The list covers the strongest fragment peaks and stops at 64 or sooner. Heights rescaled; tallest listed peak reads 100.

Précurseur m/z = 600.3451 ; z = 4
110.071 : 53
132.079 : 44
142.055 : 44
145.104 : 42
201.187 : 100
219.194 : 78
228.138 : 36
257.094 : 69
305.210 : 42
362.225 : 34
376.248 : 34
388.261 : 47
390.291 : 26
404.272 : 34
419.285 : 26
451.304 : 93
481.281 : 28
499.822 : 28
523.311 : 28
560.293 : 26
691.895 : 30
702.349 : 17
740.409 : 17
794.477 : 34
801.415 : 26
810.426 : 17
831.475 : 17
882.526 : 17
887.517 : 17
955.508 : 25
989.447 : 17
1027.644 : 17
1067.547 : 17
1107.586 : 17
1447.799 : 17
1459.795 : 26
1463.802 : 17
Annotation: nothing assigned
Rank 1: no confident match
Measured neutral mass: 2397.351 Da

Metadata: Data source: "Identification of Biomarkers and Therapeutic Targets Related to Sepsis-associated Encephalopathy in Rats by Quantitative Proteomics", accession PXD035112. Organism of origin: Rattus norvegicus. Recorded for this sample: strain: Sprague-Dawley; material: whole brain tissue; time: 24 h after surgery; mixed groups: cecal ligation and puncture sepsis and sham surgery. Digest: trypsin. The instrument in this experiment was TripleTOF 5600.